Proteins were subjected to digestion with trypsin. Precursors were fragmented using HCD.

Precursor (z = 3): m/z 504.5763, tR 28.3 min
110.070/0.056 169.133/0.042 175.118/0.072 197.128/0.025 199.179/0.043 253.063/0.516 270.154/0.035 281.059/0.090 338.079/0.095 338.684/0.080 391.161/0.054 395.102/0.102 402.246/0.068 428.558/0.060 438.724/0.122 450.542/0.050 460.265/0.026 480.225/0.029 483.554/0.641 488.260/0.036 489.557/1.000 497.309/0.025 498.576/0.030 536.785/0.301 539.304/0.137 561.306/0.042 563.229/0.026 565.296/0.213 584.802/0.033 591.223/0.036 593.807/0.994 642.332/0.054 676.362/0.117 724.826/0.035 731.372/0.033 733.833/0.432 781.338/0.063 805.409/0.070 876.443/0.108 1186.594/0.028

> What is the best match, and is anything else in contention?
C(+125.05)PGGPVAEHHQVR [99%]

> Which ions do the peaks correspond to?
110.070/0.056[imm(H)] 169.133/0.042[int. PV-28] 175.118/0.072[y(1)] 197.128/0.025[int. PV] 199.179/0.043[n/a] 253.063/0.516[n/a] 270.154/0.035[y(4)^2] 281.059/0.090[n/a] 338.079/0.095[n/a] 338.684/0.080[y(5)^2] 391.161/0.054[n/a] 395.102/0.102[n/a] 402.246/0.068[y(3)] 428.558/0.060[y(12)^3] 438.724/0.122[y(7)^2] 450.542/0.050[n/a] 460.265/0.026[n/a] 480.225/0.029[n/a] 483.554/0.641[n/a] 488.260/0.036[y(8)^2] 489.557/1.000[n/a] 497.309/0.025[n/a] 498.576/0.030[prec-18^3] 536.785/0.301[y(9)^2] 539.304/0.137[y(4)] 561.306/0.042[n/a] 563.229/0.026[n/a] 565.296/0.213[y(10)^2] 584.802/0.033[y(11)-18^2] 591.223/0.036[n/a] 593.807/0.994[y(11)^2] 642.332/0.054[y(12)^2] 676.362/0.117[y(5)] 724.826/0.035[n/a] 731.372/0.033[n/a] 733.833/0.432[n/a] 781.338/0.063[n/a] 805.409/0.070[y(6)] 876.443/0.108[y(7)] 1186.594/0.028[y(11)]